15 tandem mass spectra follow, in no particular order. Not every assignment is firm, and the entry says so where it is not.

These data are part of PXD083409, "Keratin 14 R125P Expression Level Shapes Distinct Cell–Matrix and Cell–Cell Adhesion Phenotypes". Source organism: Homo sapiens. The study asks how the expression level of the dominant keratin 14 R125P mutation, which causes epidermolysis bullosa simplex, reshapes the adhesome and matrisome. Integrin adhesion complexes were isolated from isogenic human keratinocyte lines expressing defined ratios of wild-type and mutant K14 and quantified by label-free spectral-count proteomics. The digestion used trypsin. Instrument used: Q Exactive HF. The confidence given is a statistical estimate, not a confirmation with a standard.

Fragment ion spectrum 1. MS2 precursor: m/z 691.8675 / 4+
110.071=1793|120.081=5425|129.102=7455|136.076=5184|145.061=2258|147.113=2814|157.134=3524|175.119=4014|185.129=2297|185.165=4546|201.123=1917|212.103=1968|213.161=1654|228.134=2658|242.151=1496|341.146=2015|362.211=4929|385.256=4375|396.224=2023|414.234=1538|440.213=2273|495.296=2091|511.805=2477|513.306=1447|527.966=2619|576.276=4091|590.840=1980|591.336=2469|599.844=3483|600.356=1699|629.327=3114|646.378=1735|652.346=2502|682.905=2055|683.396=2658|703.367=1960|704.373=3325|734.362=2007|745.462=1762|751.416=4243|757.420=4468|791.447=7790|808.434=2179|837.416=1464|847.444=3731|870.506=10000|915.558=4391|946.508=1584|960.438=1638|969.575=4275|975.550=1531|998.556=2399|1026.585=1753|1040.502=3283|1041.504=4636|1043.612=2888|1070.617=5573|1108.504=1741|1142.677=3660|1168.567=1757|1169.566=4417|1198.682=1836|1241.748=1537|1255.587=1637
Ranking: {"KALH[+15.9949]EGVGSGSGSPDGAVVQGLVEKLEK": "long shot, 30%"}
Precursor neutral mass: 2763.441 Da
Assignments: y15^2+ 791.447; y1-H2O 129.102; y8 915.558; b7 751.416; y10 1142.677; y9 1043.612; y1 147.113; int GAV 228.134; y15^3+ 527.966; b6 652.346; int PDGAV 440.213; b8 808.434; int PDGA 341.146; immonium H 110.071; y9-NH3 1026.585; y5 646.378; y11 1241.748; y9-H2O^2+ 513.306

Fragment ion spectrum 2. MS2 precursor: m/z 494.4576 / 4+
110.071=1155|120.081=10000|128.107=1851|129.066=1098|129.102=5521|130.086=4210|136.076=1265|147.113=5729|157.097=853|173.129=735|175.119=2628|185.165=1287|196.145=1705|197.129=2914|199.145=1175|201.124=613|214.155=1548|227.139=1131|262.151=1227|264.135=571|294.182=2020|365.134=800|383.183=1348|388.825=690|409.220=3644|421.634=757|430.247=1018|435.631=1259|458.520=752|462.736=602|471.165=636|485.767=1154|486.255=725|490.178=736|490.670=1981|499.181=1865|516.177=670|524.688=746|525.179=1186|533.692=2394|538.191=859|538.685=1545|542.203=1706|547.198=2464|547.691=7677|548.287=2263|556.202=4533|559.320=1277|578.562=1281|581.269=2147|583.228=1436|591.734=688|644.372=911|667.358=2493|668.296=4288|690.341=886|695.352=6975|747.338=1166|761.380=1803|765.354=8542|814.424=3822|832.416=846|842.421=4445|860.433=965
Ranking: {"QISGTDGEGNNVPSGDFSR with a calcium ion in place of two protons (+37.947 Da); the site is not settled": "toss-up, 40%"}
Precursor neutral mass: 1973.801 Da
Assignments: immonium F 120.081; y7 765.354; y6 668.296; y3 409.220; y1 175.119; y5 581.269; a2 214.155; y7^2+ 383.183; y2 262.151; y7-H2O 747.338

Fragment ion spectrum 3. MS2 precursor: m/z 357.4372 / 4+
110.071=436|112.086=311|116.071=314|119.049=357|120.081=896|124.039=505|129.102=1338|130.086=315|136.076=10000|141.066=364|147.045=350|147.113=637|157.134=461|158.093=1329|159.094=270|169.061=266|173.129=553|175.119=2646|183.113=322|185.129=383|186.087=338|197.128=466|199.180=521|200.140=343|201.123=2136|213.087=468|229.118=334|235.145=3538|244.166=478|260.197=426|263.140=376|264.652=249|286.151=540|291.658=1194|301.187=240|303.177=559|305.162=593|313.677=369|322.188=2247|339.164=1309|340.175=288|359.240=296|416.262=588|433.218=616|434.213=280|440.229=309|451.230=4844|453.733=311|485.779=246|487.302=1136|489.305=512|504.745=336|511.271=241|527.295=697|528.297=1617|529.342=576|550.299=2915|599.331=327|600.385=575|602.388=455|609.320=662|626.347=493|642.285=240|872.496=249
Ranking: unassigned
Precursor neutral mass: 1425.720 Da

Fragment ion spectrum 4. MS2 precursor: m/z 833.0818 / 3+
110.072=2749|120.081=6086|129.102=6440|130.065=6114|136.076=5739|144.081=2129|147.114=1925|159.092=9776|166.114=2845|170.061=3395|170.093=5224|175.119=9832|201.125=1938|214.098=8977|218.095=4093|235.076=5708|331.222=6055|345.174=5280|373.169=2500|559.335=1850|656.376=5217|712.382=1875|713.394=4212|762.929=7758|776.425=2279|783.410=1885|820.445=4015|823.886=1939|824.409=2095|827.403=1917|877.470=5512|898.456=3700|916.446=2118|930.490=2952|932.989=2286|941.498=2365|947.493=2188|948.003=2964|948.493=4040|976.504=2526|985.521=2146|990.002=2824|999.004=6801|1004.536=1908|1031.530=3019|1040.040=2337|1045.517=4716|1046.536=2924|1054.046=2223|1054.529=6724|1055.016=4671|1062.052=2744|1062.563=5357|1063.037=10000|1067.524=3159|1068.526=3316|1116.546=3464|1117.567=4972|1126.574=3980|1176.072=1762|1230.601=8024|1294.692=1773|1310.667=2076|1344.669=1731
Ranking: {"WWQS[+27.9949]QNDVNPVSLQLDLDRR": "very likely, 90%"}
Protein: Laminin subunit beta-3 (LAMB3, Q13751) | Position in protein: 94-113 | Precursor neutral mass: 2496.224 Da | Order taken from the database: P10-D16, L17-D18
Assignments: y18^2+ 1063.037; y1 175.119; immonium W 159.092; y13^2+ 762.929; y17^2+ 999.004; y18-NH3^2+ 1054.529; y2 331.222; y15^2+ 877.470; a2 345.174; y11^2+ 656.376; y12^2+ 713.394; y14^2+ 820.445; y2^2+ 166.114; y17-H2O^2+ 990.002; b2 373.169; y16^2+ 941.498; y16-NH3^2+ 932.989; y18-H2O^2+ 1054.046; int SL 201.125; p-NH3^3+ 827.403; y4 559.335

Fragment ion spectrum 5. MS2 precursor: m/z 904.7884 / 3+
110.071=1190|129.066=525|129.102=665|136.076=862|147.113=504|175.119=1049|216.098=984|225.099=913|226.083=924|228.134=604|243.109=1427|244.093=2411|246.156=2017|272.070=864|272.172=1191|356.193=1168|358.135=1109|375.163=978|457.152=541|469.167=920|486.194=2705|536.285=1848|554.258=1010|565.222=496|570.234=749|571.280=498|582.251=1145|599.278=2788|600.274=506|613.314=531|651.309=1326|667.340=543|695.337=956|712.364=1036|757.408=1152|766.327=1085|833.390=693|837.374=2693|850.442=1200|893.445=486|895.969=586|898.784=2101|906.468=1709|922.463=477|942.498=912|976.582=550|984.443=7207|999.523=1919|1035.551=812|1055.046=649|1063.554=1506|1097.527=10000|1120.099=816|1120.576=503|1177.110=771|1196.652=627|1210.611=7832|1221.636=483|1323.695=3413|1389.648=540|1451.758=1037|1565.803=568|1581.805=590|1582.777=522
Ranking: {"QC[+57.0215]ANLQNAIADAEQRGELALK[+57.0215]DAR": "long shot, 35%"}
Precursor neutral mass: 2711.343 Da
Assignments: p-H2O^3+ 898.784; y2 246.156; y18^2+ 999.523; y19^2+ 1063.554; y15^2+ 850.442; y13^2+ 757.408; y1 175.119; y17^2+ 942.498; b2-NH3 272.070; y20^2+ 1120.099; y21^2+ 1177.110; b5-NH3 570.234; b15-H2O^2+ 833.390; y19-NH3^2+ 1055.046; b4-NH3 457.152

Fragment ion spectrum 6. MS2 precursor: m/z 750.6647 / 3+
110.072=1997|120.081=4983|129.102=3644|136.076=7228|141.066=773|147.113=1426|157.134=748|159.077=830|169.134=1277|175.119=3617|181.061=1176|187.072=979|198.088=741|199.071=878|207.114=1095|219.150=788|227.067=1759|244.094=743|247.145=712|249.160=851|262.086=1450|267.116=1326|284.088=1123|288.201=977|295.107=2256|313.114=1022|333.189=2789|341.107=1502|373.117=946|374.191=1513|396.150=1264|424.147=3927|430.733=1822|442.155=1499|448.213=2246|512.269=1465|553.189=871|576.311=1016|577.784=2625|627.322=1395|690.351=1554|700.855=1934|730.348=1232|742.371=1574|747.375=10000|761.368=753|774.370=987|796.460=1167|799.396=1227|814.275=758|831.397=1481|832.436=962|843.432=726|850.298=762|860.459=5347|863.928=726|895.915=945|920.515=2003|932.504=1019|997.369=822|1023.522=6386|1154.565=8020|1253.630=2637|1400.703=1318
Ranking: {"EN[+0.9840]GGTENM[+15.9949]FVMYLGNKDASR": "very likely, 90%"}
Protein: Laminin subunit alpha-3 (LAMA3, Q16787) | Position in protein: 2427-2446 | Precursor neutral mass: 2248.972 Da | Order taken from the database: E1-T5, A18-S19
Assignments: y7 747.375; y10 1154.565; immonium Y 136.076; y9 1023.522; y8 860.459; immonium F 120.081; y1 175.119; y3 333.189; y11 1253.630; y10^2+ 577.784; y4 448.213; y12^2+ 700.855; y8^2+ 430.733; b2-H2O 227.067; y13-CH4SO^2+ 742.371; y6 690.351; y7^2+ 374.191; b4-H2O 341.107; b5-H2O 442.155; y14^2+ 831.397; y9^2+ 512.269; int NM[+15.9949] 262.086; y11^2+ 627.322; y12 1400.703; y7-NH3 730.348; y14-CH4SO^2+ 799.396; b3-H2O 284.088; y5 576.311; y13^2+ 774.370; int DA 187.072; y15^2+ 895.915; int GT 159.077; int FV-CO 219.150; int GT-H2O 141.066; b8 850.298; int EN 244.094; y8-NH3 843.432; int FV 247.145

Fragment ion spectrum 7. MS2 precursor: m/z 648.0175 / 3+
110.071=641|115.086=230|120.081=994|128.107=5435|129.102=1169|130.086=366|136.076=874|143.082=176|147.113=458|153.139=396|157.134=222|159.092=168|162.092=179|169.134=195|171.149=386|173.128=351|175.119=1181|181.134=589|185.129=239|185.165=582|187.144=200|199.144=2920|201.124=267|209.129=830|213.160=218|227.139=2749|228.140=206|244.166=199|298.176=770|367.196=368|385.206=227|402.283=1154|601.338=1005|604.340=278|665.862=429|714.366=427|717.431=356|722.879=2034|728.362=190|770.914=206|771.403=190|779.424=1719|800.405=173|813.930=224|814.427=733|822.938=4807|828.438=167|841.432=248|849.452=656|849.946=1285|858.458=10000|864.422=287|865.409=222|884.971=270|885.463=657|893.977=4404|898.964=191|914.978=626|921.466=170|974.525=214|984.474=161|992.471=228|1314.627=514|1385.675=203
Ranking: {"[+42.0106]-LAASLNEARQELSDKVR": "likely, 80%"}
Precursor neutral mass: 1941.031 Da
Assignments: y15^2+ 858.458; a1 128.107; y14^2+ 822.938; y16^2+ 893.977; a2 199.144; b2 227.139; y12^2+ 722.879; y13^2+ 779.424; y15-NH3^2+ 849.946; y1 175.119; y3 402.283; y10^2+ 601.338; b2-H2O 209.129; b3 298.176; y14-NH3^2+ 814.427; y16-NH3^2+ 885.463; y15-H2O^2+ 849.452; y11^2+ 665.862; y12-NH3^2+ 714.366; b4-H2O 367.196; y6 717.431; int SL-CO 173.128; y5 604.340; y16-H2O^2+ 884.971; int SL 201.124; int AA-CO 115.086; b4 385.206; y14-H2O^2+ 813.930; y8 974.525; y13-NH3^2+ 770.914; int AA 143.082

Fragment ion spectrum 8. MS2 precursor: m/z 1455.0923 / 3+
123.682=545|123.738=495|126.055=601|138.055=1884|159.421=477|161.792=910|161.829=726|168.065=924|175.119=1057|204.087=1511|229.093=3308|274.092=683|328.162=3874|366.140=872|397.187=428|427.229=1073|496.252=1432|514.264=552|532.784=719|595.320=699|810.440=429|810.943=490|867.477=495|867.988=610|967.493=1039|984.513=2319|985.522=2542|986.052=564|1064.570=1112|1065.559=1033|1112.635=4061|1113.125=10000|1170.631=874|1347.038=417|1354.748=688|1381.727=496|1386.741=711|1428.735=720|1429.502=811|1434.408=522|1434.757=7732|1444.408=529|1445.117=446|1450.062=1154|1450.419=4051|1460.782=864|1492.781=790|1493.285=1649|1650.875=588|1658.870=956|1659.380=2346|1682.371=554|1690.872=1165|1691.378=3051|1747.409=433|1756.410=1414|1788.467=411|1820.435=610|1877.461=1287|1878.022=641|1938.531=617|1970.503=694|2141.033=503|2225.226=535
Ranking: {"NNVVSVNKEPVAEPDIM[+15.9949]ATN[+0.9840]GVVHVITNVLQPPANRPQER": "toss-up, 40%", "NNVVSVNKEPVAEPDIM[+15.9949]ATNGVVHVITNVLQPPANRPQER as its M+1 isotope": "long shot, 20%", "NNVVSVNKEPVAEPDIM[+15.9949]ATNGVVHVITN[+0.9840]VLQPPANRPQER": "long shot, 15%", "NNVVSVNKEPVAEPDIM[+15.9949]ATNGVVHVITNVLQ[+0.9840]PPANRPQER": "long shot, 10%"}
Protein: Transforming growth factor-beta-induced protein ig-h3 (TGFBI, Q15582) | Position in protein: 603-642 | Precursor neutral mass: 4362.255 Da
Assignments for the leading candidate: y26-H2O^2+ 1434.757; b3 328.162; b2 229.093; b9 M+1 985.522; b9 984.513; b5-H2O 496.252; y9 1064.570; b4 427.229; y1 175.119; y9^2+ 532.784; b6-H2O 595.320; b5 514.264; y14^2+ M+1 810.943; b33^2+ 1747.409; y14^2+ 810.440

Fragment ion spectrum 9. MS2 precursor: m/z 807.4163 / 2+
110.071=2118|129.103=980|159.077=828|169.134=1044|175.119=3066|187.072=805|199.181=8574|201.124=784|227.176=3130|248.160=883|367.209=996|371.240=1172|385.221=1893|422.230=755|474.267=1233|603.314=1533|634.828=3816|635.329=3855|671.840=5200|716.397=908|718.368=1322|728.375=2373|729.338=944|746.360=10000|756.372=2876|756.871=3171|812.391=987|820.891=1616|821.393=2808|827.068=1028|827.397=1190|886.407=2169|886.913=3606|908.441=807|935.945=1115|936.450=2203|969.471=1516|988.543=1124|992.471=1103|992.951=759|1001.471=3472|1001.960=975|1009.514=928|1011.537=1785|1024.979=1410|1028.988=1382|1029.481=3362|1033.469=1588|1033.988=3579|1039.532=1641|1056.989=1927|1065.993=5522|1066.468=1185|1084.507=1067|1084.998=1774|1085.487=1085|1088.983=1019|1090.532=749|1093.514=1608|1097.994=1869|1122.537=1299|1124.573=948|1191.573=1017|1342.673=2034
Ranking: {"SAISNH[+15.9949]GSKIEGLER": "likely, 75%"}
Precursor neutral mass: 1612.818 Da
Assignments: y12^2+ 671.840; y1 175.119; immonium H 110.071; y12 1342.673; y5 603.314; y4 474.267; y9 988.543; y10-NH3 1124.573; y6 716.397; b2 159.077

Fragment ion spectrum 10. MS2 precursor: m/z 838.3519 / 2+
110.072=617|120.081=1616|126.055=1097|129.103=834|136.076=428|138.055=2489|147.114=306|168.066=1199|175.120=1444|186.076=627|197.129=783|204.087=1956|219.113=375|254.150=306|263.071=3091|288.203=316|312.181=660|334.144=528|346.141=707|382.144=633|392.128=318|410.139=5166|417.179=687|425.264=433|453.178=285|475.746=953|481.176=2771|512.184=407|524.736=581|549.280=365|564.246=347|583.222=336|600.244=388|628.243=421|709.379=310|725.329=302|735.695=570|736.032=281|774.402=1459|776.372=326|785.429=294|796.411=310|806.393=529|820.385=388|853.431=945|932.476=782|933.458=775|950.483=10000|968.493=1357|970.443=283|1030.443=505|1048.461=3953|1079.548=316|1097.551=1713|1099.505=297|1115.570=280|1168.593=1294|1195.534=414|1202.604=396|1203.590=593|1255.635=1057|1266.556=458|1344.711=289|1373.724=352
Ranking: {"M[+15.9949]DFAFPGSTNS[+79.9663]LHR": "likely, 65%", "M[+15.9949]DFAFPGST[+79.9663]NSLHR": "long shot, 20%", "M[+15.9949]DFAFPGS[+79.9663]TNSLHR": "long shot, 10%"}
Protein: Integrin beta-4 (ITGB4, P16144) | Position in protein: 1447-1460 | Precursor neutral mass: 1674.689 Da
Assignments for the leading candidate: y9-H3PO4 950.483; b3 410.139; y9 1048.461; b2 263.071; b4 481.176; y10-H3PO4 1097.551; immonium F 120.081; y1 175.120; y11-H3PO4 1168.593; y9-H3PO4^2+ 475.746; y8-H3PO4 853.431; b3-CH4SO 346.141; b4-CH4SO 417.179; y2 312.181; a3 382.144; immonium H 110.072; y9^2+ 524.736; int DFA 334.144; y9-H2O 1030.443; y11 1266.556; y3 425.264; b5 628.243; y10 1195.534; int FA 219.113; y10-H3PO4^2+ 549.280; b5-CH4SO 564.246; b3-H2O 392.128; y7-H3PO4 796.411; y6-H3PO4 709.379

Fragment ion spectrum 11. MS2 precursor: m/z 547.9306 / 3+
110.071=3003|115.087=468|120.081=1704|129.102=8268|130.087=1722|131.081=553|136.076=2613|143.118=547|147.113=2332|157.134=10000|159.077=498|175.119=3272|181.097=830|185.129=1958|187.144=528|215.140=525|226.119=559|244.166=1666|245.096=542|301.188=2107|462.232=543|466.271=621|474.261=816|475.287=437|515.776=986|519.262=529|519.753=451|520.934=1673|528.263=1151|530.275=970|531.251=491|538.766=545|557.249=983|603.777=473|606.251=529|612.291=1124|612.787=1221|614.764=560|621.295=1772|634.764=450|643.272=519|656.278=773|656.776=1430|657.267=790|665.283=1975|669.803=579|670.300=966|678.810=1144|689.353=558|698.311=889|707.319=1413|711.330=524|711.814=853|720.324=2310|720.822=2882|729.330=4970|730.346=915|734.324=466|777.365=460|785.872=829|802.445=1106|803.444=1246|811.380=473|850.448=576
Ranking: {"ALTDADNSVNKLTNK with a calcium ion in place of two protons (+37.947 Da) (unlocalised)": "very likely, 90%"}
Protein: Laminin subunit alpha-3 (LAMA3, Q16787) | Position in protein: 2331-2345 | Precursor neutral mass: 1640.770 Da
Assignments: a2 157.134; y1-H2O 129.102; y13^2+ 729.330; y13-NH3^2+ 720.822; y1 147.113; y13-H2O^2+ 720.324; b2 185.129; y11^2+ 621.295; y1-NH3 130.087; y11-NH3^2+ 612.787; y12^2+ 678.810; y11-H2O^2+ 612.291; y12-NH3^2+ 670.300; y14^2+ 785.872; y12-H2O^2+ 669.803; y2^2+ 131.081; y14-NH3^2+ 777.365; y4 475.287

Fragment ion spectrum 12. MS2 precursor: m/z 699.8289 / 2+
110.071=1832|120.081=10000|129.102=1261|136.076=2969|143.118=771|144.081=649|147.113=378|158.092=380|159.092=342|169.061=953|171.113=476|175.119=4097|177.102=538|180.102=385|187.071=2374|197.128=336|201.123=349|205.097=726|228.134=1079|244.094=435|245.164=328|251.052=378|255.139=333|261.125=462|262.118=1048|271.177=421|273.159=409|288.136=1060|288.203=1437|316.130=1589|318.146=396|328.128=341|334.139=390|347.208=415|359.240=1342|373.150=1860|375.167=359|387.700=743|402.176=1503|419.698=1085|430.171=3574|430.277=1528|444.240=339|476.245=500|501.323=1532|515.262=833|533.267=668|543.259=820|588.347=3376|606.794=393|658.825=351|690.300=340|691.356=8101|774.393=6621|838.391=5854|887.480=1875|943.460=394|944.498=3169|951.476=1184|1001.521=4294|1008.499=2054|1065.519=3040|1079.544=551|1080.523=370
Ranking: {"EGFGGLM[+15.9949]CSAAAIR": "near certain, 99%"}
Protein: Laminin subunit beta-3 (LAMB3, Q13751) | Position in protein: 504-517 | Precursor neutral mass: 1397.643 Da | Order taken from the database: E1-G2, S9-A10
Assignments: immonium F 120.081; y7 691.356; y8-CH4SO 774.393; y8 838.391; y11-CH4SO 1001.521; y1 175.119; b5-H2O 430.171; y6 588.347; y10-CH4SO 944.498; y11 1065.519; b2 187.071; y10 1008.499; y9-CH4SO 887.480; b4-H2O 373.150; b3-H2O 316.130; y4 430.277; y2 288.203; y3 359.240; y9 951.476; y8^2+ 419.698; int GGL 228.134; int GFG 262.118; b2-H2O 169.061; b6-H2O 543.259; int GL-CO 143.118; y8-CH4SO^2+ 387.700; int GF 205.097; y11^2+ 533.267; int GF-CO 177.102; y9^2+ 476.245; int GL 171.113; int LM[+15.9949] 261.125; y2-NH3 271.177; int GLM[+15.9949] 318.146; y12^2+ 606.794; b3 334.139; y1-NH3 158.092; int M[+15.9949]C 251.052; int GGLM[+15.9949] 375.167; y9-CH4SO^2+ 444.240

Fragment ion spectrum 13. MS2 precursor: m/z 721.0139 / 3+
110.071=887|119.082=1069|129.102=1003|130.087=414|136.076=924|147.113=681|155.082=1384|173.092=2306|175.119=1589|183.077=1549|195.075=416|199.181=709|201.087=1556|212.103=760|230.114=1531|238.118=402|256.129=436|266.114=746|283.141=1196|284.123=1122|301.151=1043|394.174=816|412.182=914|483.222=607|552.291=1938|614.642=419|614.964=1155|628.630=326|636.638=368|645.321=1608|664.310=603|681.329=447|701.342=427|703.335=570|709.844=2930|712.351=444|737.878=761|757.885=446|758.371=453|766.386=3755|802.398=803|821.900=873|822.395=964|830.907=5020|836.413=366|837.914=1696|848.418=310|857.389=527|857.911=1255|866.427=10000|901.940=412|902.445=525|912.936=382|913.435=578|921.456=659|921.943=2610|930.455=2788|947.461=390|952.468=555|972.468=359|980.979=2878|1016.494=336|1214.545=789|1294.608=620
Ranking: {"EATQAEIEADRSYQH[+57.0215]SLR": "likely, 65%"}
Precursor neutral mass: 2160.020 Da
Assignments: y14^2+ 866.427; y13^2+ 830.907; y12^2+ 766.386; y11^2+ 709.844; y16^2+ 980.979; y15^2+ 930.455; y15-NH3^2+ 921.943; a2 173.092; y8^2+ 552.291; y10^2+ 645.321; y1 175.119; b2 201.087; b2-H2O 183.077; int TQ 230.114; y14-NH3^2+ 857.911; int ATQ-H2O 283.141; b3-H2O 284.123; int ATQ 301.151; y13-NH3^2+ 822.395; immonium Y 136.076; b4-H2O 412.182; immonium H 110.071; y13-H2O^2+ 821.900; int TQ-H2O 212.103; y15-H2O^2+ 921.456; b5-H2O 483.222; y16-NH3^2+ 972.468; y17^2+ 1016.494

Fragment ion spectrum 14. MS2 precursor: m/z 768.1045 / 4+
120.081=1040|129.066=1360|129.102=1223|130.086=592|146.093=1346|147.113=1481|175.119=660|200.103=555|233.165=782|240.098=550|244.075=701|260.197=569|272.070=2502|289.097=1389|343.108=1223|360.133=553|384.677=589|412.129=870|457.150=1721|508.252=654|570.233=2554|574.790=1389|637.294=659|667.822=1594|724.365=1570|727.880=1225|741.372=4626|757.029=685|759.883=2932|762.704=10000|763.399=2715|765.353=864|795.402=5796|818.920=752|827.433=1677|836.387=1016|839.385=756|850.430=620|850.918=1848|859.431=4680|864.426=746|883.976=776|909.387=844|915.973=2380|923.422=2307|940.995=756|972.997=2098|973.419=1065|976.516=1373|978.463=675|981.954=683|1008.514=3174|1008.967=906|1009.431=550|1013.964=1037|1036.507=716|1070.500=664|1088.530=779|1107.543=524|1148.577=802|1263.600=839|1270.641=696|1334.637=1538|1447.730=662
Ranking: {"QQGAEAVQAQQLAEGASEQALSAQEGFER with a potassium ion in place of a proton (+37.956 Da); the site is not settled": "toss-up, 40%"}
Precursor neutral mass: 3068.389 Da
Assignments: y8 923.422; immonium F 120.081; y7 836.387; y6 765.353; y17^2+ 909.387; y9 1036.507; y1 175.119; y5 637.294; y4 508.252; b2-NH3 240.098; y10 1107.543

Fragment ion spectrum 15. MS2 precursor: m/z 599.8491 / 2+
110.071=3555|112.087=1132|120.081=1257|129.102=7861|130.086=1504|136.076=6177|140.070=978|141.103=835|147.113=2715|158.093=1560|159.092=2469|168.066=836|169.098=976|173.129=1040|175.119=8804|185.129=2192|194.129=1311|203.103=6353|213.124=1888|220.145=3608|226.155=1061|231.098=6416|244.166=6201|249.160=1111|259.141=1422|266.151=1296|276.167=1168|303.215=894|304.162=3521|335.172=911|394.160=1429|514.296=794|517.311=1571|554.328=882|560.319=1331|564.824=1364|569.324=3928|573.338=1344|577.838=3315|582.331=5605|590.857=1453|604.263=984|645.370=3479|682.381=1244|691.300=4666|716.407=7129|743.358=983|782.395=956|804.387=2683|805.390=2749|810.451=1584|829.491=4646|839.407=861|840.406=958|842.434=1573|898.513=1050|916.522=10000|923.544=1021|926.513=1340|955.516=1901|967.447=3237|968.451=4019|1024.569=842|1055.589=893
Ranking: {"KPQ[+0.9840]AKQLQTR": "likely, 75%"}
Precursor neutral mass: 1197.684 Da
Assignments: y1 175.119; y5 645.370; y4 517.311; y1-NH3 158.093; y2-NH3 259.141; b6 682.381; y2 276.167; immonium R-NH3 112.087; b2 226.155; b8 923.544; b5 554.328; b9 1024.569